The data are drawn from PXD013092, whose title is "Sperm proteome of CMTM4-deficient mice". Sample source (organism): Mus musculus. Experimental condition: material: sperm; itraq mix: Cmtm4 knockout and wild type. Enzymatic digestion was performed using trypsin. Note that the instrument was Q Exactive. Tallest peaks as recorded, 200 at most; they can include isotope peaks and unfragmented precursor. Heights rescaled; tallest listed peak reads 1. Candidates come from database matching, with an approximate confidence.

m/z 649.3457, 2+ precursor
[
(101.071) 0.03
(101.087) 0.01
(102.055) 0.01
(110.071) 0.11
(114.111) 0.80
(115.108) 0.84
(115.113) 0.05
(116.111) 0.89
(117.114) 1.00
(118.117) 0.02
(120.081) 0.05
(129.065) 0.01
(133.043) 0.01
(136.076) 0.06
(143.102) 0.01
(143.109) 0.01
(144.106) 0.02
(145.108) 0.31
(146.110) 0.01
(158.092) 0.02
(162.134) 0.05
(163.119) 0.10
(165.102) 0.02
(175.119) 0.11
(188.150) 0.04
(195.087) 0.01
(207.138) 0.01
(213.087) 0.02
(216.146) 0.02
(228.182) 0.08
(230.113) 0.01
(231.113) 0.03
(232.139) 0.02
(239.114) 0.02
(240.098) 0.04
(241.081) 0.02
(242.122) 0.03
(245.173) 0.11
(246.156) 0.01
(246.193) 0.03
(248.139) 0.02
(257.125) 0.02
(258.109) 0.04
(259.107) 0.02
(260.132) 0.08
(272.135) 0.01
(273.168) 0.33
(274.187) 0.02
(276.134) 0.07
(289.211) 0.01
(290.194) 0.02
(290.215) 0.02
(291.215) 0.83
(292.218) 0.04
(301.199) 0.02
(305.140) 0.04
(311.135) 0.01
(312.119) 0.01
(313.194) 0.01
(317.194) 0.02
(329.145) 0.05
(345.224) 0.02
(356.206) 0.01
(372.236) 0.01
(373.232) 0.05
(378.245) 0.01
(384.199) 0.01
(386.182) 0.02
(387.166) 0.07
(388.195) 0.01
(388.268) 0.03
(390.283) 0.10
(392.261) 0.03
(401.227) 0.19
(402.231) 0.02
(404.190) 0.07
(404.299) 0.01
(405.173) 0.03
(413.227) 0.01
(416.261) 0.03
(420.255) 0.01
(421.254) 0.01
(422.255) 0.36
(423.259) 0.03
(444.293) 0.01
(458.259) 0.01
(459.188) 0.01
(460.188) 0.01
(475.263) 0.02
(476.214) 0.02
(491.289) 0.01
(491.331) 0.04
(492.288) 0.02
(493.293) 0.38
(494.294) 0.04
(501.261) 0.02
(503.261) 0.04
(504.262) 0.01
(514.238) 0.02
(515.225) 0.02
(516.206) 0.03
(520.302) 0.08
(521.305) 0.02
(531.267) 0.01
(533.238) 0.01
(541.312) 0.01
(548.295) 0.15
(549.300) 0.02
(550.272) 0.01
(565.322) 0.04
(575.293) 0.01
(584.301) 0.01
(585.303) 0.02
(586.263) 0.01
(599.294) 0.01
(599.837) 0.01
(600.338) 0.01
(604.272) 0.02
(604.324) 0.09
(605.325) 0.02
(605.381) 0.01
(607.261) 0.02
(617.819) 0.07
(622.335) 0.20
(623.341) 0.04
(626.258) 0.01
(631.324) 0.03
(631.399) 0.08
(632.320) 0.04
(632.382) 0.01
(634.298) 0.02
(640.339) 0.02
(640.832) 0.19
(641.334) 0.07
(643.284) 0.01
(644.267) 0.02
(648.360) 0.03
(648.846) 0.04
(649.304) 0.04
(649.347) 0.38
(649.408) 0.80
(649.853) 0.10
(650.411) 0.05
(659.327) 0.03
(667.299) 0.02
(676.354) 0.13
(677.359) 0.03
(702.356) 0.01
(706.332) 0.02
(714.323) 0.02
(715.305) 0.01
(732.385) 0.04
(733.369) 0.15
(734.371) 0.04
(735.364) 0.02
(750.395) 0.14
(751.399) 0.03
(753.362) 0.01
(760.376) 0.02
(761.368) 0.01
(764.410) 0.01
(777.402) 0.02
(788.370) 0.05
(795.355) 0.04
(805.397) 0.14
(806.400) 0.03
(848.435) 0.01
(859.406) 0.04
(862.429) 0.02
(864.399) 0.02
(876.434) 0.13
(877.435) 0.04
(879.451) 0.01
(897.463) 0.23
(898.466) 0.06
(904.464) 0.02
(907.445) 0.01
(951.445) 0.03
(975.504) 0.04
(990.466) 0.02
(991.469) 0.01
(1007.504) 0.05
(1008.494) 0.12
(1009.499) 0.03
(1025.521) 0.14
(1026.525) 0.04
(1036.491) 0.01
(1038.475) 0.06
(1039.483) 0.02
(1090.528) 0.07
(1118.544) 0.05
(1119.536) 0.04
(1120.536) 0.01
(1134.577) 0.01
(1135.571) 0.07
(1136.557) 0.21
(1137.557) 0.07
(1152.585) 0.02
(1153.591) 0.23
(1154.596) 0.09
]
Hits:
* (itraq4)-QQFQEAMK(itraq4): firm, 99%
Molecular formula: C51[13C]6H92N14[15N]2O16S; Precursor error: +2.2 ppm; Intensity explained: 68%; Cleavages seen: 7 of 7; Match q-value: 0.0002; Measured neutral mass: 1296.677 Da; Termini: one end was not made by the enzyme; Stretches of unproven order: none
Peak identities:
* 291.22 = y1
* 422.26 = y2
* 493.29 = y3
* 622.34 = y4
* 750.40 = y5
* 897.46 = y6
* 1025.52 = y7
* 273.17 = b1
* 401.23 = b2
* 548.30 = b3
* 676.35 = b4
* 805.40 = b5
* 876.43 = b6
* 274.19 = y1-NH3
* 604.32 = y4-H2O
* 732.39 = y5-H2O
* 733.37 = y5-NH3
* 879.45 = y6-H2O
* 1007.50 = y7-H2O
* 1008.49 = y7-NH3
* 384.20 = b2-NH3
* 531.27 = b3-NH3
* 659.33 = b4-NH3
* 788.37 = b5-NH3
* 859.41 = b6-NH3
* 245.17 = a1
* 373.23 = a2
* 520.30 = a3
* 648.36 = a4
* 777.40 = a5
* 848.44 = a6
* 640.34 = precursor-H2O++
* 640.83 = precursor-NH3++
* 649.35 = precursor++
* 230.11 = internal QE-CO
* 240.10 = internal QE-H2O
* 248.14 = internal QF-CO
* 258.11 = internal QE
* 276.13 = internal QF
* 311.14 = internal QEA-H2O
* 329.15 = internal QEA
* 404.19 = internal QFQ
* 460.19 = internal QEAM
* 476.21 = internal FQEA
* 533.24 = internal QFQE
* 101.07 = imm(Q)
* 102.06 = imm(E)
* 120.08 = imm(F)
* 145.11 = intact tag
* 114.11 = tag reporter
* 115.11 = tag reporter
* 115.11 = tag reporter
* 116.11 = tag reporter
* 117.11 = tag reporter
* 118.12 = tag reporter 13C
* 146.11 = intact tag 13C
* 292.22 = y1 13C
* 402.23 = b2 13C
* 423.26 = y2 13C
* 494.29 = y3 13C
* 521.31 = a3 13C
* 549.30 = b3 13C
* 605.33 = y4-H2O 13C
* 623.34 = y4 13C
* 641.33 = precursor-NH3++ 13C
* 649.85 = precursor++ 13C
* 677.36 = b4 13C
* 734.37 = y5-NH3 13C
* 751.40 = y5 13C
* 806.40 = b5 13C
* 877.44 = b6 13C
* 898.47 = y6 13C
* 1009.50 = y7-NH3 13C
* 1026.53 = y7 13C